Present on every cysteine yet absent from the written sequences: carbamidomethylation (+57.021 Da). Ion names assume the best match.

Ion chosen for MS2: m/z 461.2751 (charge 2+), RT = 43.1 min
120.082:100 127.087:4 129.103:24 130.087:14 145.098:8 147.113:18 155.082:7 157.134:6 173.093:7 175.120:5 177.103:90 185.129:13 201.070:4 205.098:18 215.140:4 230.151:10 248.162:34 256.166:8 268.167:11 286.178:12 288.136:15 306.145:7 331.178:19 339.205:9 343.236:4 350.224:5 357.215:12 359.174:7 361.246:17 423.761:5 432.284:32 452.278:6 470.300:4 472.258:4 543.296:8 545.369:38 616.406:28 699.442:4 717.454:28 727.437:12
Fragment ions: 147.113 -> y1 +K, 248.162 -> y2 +T, 361.246 -> y3 +L, 432.284 -> y4 +A, 545.369 -> y5 +L, 616.406 -> y6 +A, 717.454 -> y7 +T, 205.098 -> b2 +GF, 306.145 -> b3 +T, 129.103 -> y1-H2O, 130.087 -> y1-NH3, 230.151 -> y2-H2O, 343.236 -> y3-H2O, 699.442 -> y7-H2O, 350.224 -> y7-H2O^2, 423.761 -> y8-H2O^2, 288.136 -> b3-H2O, 359.174 -> b4-H2O, 472.258 -> b5-H2O, 543.296 -> b6-H2O, 177.103 -> a2, 145.098 -> int(TA-CO), 155.082 -> int(TA-H2O), 157.134 -> int(AL-CO), 173.093 -> int(TA), 185.129 -> int(AL), 215.140 -> int(LT), 256.166 -> int(ALA), 268.167 -> int(TAL-H2O), 286.178 -> int(TAL), 357.215 -> int(TALA), 120.082 -> immonium F
Putative peptide: GFTALALTK (99%)
Mods: none; Molecular formula: C43H72N10O12; Mass error: +2.7 ppm; Backbone bonds with an ion: 7 of 8; Neutral mass: 920.536 Da

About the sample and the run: Organism: Homo sapiens. MS2 fragmentation method: HCD.